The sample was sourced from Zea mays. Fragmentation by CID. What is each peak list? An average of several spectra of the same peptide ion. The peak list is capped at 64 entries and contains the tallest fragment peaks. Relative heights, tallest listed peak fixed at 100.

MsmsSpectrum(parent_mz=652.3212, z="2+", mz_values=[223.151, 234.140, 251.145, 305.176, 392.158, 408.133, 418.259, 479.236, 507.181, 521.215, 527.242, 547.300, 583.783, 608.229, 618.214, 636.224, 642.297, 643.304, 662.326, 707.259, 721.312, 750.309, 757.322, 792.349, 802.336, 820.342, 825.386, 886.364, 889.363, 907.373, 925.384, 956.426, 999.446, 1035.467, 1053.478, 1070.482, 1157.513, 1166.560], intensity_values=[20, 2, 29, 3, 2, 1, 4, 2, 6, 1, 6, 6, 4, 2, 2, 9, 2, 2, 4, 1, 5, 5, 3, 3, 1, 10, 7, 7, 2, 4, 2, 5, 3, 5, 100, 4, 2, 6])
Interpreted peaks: 234.140 y2 +SK, 305.176 y3 +A, 418.259 y4 +L, 547.300 y5 +E, 662.326 y6 +D, 825.386 y7 +Y, 956.426 y8 +M, 1053.478 y9 +P, 527.242 y9++, 1166.560 y10 +L, 583.783 y10++, 251.145 b2 +HL, 479.236 b4 +PM, 642.297 b5 +Y, 757.322 b6 +D, 886.364 b7 +E, 999.446 b8 +L, 1070.482 b9 +A, 1157.513 b10 +S, 1035.467 y9-H2O, 223.151 a2, 643.304 precursor-H2O++, 392.158 int(PMY), 408.133 int(YDE), 507.181 int(PMYD), 521.215 int(YDEL), 636.224 int(PMYDE)
Match: HLPMYDELASK
Match probability: 99%
Lower-ranked matches: nothing close
Elemental formula: C58H90N14O18S
Intensity explained: 87%
Bonds covered: 10 of 10